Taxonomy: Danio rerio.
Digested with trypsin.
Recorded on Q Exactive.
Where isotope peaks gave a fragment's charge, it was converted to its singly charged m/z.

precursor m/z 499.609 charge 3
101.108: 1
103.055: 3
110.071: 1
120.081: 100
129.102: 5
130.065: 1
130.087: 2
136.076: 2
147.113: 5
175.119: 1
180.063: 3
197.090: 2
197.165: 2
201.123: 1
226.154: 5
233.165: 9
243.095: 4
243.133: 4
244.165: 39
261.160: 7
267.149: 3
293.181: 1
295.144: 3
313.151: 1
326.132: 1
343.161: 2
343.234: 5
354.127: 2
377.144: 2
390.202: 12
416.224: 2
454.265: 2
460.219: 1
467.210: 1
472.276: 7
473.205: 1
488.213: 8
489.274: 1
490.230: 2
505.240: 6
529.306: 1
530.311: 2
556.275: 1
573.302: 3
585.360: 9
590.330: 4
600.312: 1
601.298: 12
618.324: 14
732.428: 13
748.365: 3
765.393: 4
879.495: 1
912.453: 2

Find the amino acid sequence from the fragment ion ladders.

With m/z 499.609 and charge 3+, the precursor has a neutral mass of 1495.805 Da.

In the y series, reading runs from the C-terminus and begins at water plus a proton (19.018):
y1 147.113: +128.095 = K
y2 244.165: +97.052 = P
y3 343.234: +99.069 = V
y4 472.276: +129.042 = E
y5 585.360: +113.084 = L/I
y6 732.428: +147.068 = F
y7 879.495: +147.067 = F
The last y ion falls 617.32 short of MH+, which corresponds to an unresolved gap

We read the b series from the N-terminus, starting from a proton (1.007):
b ion 505.240: +504.233 = an unresolved gap
b ion 618.324: +113.084 = L/I
b ion 765.393: +147.069 = F
b ion 912.453: +147.060 = F

Partial sequence: [504.233 Da]LFFLEVPK. L is written for L/I.

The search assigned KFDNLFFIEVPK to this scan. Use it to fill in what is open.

Gap 504.233 -> KFDN (504.233)
Its calculated mass is 1495.808 Da, and the precursor gives 1495.805.

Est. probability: 99%
Ion assignments: 147.113 y1 +K; 244.165 y2 +P; 343.234 y3 +V; 472.276 y4 +E; 585.360 y5 +I; 293.181 y5^2+; 732.428 y6 +F; 879.495 y7 +F; 505.240 b4; 618.324 b5 +L; 765.393 b6 +F; 912.453 b7 +F; 129.102 y1-H2O; 130.087 y1-NH3; 226.154 y2-H2O; 454.265 y4-H2O; 488.213 b4-NH3; 600.312 b5-H2O; 601.298 b5-NH3; 748.365 b6-NH3; 101.108 a1; 590.330 a5; 233.165 internal-LF-CO; 243.133 internal-IE; 261.160 internal-LF; 267.149 internal-FF-CO; 295.144 internal-FF; 343.161 internal-DNL; 377.144 internal-FDN; 390.202 internal-FIE; 489.274 internal-FIEV; 490.230 internal-FDNL; 120.081 Imm-F